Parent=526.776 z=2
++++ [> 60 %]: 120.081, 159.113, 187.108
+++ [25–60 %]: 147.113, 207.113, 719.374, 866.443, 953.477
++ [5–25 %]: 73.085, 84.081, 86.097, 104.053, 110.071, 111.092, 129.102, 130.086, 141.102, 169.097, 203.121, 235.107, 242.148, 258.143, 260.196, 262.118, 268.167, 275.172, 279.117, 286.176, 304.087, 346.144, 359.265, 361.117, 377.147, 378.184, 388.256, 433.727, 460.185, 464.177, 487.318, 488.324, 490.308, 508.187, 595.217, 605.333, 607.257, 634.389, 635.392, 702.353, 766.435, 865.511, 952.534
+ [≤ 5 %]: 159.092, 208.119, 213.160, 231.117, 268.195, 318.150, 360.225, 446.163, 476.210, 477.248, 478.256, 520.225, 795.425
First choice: VSFNDMVLK
ID confidence: 0.99
Modified residues: none
Molecular formula: C47H77N11O14S
Bonds covered: 8 of 8
Neutral mass: 1051.537 Da
Peak assignments: immonium K-NH3 at 84.08; immonium L/I at 86.10; immonium M at 104.05; immonium F at 120.08; y1-H2O at 129.10; y1-NH3 at 130.09; y1 at 147.11; a2 at 159.11; b2-H2O at 169.10; b2 at 187.11; internal-MV-CO at 203.12; internal-SF-CO at 207.11; internal-VL at 213.16; internal-MV at 231.12; internal-SF at 235.11; y2 at 260.20; internal-FN at 262.12; internal-DMV at 346.14; y3 at 359.27; internal-NDM at 361.12; internal-FND at 377.15; y7++ at 433.73; internal-NDMV at 460.19; internal-SFND at 464.18; y8++ at 477.25; y4 at 490.31; internal-FNDM at 508.19; y5 at 605.33; y6-NH3 at 702.35; y6 at 719.37; y7 at 866.44; y8 at 953.48

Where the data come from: Sampled organism(s): Maribacter sp. MAR_2009_72. Experimental condition: strain: MAR_2009_72 (DSM 29384); material: cells; medium: HaHa_100V with 0.3 g/L casamino acids; treatment: galactose; dose: 2 g/L; time: harvest at OD600 0.25. The protease used was trypsin. Acquisition details: instrument Q Exactive HF, fragmentation HCD.